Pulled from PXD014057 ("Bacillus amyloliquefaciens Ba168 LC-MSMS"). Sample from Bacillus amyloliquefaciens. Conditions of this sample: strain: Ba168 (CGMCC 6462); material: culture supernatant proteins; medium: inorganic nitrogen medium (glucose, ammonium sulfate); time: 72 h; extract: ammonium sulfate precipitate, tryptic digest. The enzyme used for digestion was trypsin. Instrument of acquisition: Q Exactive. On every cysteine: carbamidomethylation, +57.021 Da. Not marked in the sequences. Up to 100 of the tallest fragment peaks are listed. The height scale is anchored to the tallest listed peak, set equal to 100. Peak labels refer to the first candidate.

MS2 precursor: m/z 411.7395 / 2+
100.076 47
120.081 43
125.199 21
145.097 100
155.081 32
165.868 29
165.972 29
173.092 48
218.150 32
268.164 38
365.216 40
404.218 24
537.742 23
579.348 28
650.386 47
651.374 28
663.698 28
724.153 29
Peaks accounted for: [(120.081, "imm(F)"), (145.097, "a2"), (155.081, "b2-H2O"), (173.092, "b2"), (218.150, "y2"), (365.216, "y3"), (579.348, "y5"), (650.386, "y6")]
Rank 1: ATATLFAK (prob. 0.99)
Formula: C38H63N9O11
Explained intensity: 56%
Bond coverage: 4 of 7
Observed mass: 821.464 Da
Order not shown by the fragments: A1-T2, T4-L5, A7-K8